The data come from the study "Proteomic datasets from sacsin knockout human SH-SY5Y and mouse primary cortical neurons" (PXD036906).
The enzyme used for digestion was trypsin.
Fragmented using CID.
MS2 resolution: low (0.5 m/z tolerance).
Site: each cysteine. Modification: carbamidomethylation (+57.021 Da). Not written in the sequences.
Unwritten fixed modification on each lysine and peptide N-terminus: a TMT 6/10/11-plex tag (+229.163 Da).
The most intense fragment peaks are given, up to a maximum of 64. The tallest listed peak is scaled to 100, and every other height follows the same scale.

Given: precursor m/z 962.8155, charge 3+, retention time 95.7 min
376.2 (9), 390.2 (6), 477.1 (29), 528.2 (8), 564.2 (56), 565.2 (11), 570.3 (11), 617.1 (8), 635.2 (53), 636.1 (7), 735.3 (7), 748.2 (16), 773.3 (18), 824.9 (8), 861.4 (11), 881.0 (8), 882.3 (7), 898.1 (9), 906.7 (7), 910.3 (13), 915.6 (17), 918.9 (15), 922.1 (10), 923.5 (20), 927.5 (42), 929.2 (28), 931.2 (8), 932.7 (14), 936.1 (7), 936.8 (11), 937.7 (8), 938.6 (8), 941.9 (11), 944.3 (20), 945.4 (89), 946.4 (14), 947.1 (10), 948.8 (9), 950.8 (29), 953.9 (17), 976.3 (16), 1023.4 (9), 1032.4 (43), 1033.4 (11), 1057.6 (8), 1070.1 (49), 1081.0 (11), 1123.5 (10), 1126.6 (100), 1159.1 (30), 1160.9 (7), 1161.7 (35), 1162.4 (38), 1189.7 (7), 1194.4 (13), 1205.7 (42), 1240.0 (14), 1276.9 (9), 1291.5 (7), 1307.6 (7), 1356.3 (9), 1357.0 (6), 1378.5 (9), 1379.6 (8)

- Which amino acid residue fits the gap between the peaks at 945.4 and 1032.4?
  The gap is 87.0, which matches serine (S), residue mass 87.0.

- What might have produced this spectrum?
  AAQSSVTASPQTEEFFDLIASSQSR
ID confidence: confident, 99%

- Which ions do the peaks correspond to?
  m/z 390.2: y3
m/z 477.1: y4
m/z 564.2: y5
m/z 635.2: y6
m/z 748.2: y7
m/z 861.4: y8
m/z 976.3: y9
m/z 1123.5: y10
m/z 1057.6: y19++
m/z 1194.4: y22++
m/z 773.3: b6
m/z 945.4: b8
m/z 1032.4: b9
m/z 1070.1: b18++
m/z 1126.6: b19++
m/z 1162.4: b20++
m/z 1205.7: b21++
m/z 617.1: y6-H2O
m/z 918.9: y16-H2O++
m/z 570.3: b4-NH3
m/z 735.3: b13-H2O++
m/z 947.1: b16-H2O++
m/z 1240.0: b22-H2O++
m/z 927.5: y16++ or b8-H2O
m/z 565.2: y5 13C
m/z 636.1: y6 13C
m/z 946.4: b8 13C
m/z 1033.4: b9 13C

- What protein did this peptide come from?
  G-protein-signaling modulator 1 (Gpsm1, Q6IR34), residues 535 to 559.